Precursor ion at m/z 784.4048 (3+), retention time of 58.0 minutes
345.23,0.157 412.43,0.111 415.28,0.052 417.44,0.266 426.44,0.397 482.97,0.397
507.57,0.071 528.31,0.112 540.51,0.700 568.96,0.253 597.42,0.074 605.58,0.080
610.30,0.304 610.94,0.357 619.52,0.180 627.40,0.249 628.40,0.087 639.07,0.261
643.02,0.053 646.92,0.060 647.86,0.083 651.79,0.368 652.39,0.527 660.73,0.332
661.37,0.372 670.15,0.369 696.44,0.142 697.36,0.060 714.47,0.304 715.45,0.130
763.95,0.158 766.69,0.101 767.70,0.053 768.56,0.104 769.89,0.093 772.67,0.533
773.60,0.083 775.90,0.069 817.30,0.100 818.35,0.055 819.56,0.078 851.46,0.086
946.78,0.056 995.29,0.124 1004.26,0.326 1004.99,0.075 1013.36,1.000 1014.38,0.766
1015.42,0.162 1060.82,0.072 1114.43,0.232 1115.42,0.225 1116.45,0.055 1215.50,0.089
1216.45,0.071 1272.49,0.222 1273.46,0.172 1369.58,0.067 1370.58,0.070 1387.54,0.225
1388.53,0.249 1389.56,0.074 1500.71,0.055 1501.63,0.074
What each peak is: y3 +IGR (345.23) | y6 +C[Nethylmaleimide]ED (817.30) | y8 +PV (1013.36) | y9 +T (1114.43) | y10 +T (1215.50) | y11 +G (1272.49) | y12 +D (1387.54) | y13 +L (1500.71) | y14^2+ +H (819.56) | b2 +[TMT6plex]-NA (415.28) | b3 +L (528.31) | b4 +V (627.40) | b5 +S (714.47) | b6 +H (851.46) | b6^2+ (426.44) | b7^2+ +L (482.97) | b8^2+ +D (540.51) | b9^2+ +G (568.96) | b10^2+ +T (619.52) | y12-H2O (1369.58) | y12-NH3 (1370.58) | b5-H2O (696.44) | b4-NH3 or b10-H2O^2+ (610.30) | y18^3+ or b11^2+ (670.15) | b16^2+ or y18^2+ (1004.26) | b4 13C (628.40) | b5 13C (715.45) | y6 13C (818.35) | y8 13C (1014.38) | y10 13C (1216.45) | y11 13C (1273.46)
First choice: [TMT6plex]-NALVSHLDGTTPVC[Nethylmaleimide]EDIGR
How sure: almost certain
Formula: C97[13C]4H164N27[15N]O34S | Measured neutral mass: 2350.193 Da | Residues the ladder does not order: N1-A2, P12-V13, C14-D16, I17-R19

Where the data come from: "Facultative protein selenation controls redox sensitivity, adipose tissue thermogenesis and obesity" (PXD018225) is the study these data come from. The specimen is from Mus musculus. The digesting enzyme was trypsin. Instrument used: LTQ Orbitrap Velos. Fragmentation used: CID. The fragment scans are low resolution (about ±0.5 m/z).